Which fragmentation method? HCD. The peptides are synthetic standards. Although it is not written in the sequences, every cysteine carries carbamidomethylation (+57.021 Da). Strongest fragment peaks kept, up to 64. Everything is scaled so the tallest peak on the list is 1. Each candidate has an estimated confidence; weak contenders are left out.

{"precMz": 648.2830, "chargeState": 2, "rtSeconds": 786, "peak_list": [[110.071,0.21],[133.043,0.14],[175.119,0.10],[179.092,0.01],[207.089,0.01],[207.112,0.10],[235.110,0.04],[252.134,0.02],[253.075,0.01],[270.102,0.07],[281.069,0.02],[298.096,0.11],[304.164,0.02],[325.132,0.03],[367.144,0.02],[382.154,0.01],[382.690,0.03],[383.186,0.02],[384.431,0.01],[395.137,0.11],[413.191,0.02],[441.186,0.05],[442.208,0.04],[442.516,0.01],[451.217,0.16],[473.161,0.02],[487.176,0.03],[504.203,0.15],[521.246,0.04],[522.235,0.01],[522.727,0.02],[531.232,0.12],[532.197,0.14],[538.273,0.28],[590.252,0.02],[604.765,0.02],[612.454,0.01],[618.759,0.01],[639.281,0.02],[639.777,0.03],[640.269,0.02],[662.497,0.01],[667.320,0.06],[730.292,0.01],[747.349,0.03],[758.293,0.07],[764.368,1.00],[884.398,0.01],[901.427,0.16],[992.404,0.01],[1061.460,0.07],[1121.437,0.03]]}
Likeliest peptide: SFCHPEPHER
Certainty: 99%
Lower-ranked matches: none found
Calculated monoisotopic mass: 1294.5513 Da; Precursor mass error: +0.1 ppm; Intensity explained: 90%; Neutral mass: 1294.551 Da; Order not fixed by the main ion series: P7-H8
What each peak is: 110.07 (imm. H), 133.04 (imm. C(cam)), 175.12 (y1), 207.11 (a2), 235.11 (b2), 270.10 (int CH-CO), 298.10 (int CH), 304.16 (y2), 367.14 (a3), 382.69 (y6^2), 395.14 (b3), 442.21 (y7-H2O^2), 451.22 (y7^2), 504.20 (a4), 521.25 (y4-NH3), 531.23 (y8^2), 532.20 (b4), 538.27 (y4), 604.77 (y9^2), 639.28 (precursor-H2O^2), 639.78 (precursor-NH3^2), 667.32 (y5), 747.35 (y6-NH3), 758.29 (b6), 764.37 (y6), 884.40 (y7-NH3), 901.43 (y7), 992.40 (b8), 1061.46 (y8), 1121.44 (b9)